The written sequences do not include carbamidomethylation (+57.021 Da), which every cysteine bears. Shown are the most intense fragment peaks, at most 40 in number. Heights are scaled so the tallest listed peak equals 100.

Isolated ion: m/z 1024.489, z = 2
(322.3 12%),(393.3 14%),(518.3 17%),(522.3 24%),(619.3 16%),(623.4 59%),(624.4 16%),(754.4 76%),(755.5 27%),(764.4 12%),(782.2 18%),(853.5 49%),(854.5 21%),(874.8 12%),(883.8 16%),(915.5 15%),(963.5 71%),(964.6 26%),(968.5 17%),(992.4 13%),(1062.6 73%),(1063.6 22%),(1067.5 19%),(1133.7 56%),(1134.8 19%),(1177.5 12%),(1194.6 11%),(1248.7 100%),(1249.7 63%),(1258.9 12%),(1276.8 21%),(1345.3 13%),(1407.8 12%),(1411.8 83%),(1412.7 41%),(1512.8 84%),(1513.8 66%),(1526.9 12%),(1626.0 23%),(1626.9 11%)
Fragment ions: nothing assigned
What it could be: no reliable match
Neutral mass: 2046.963 Da

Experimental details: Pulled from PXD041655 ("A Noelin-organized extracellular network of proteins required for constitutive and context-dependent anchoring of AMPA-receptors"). Species listed for the study: Mus musculus and Rattus norvegicus. The sample: method: Orbitrap Elite, nanoLC-MS/MS, CID top-10, positive; genotype: wild type; treatment: affinity purification with anti-GluA1-4 antibody mix. The protein sample was treated with trypsin for digestion. Fragmentation was carried out by CID. Fragments were measured at unit resolution, so match them within 0.5 m/z.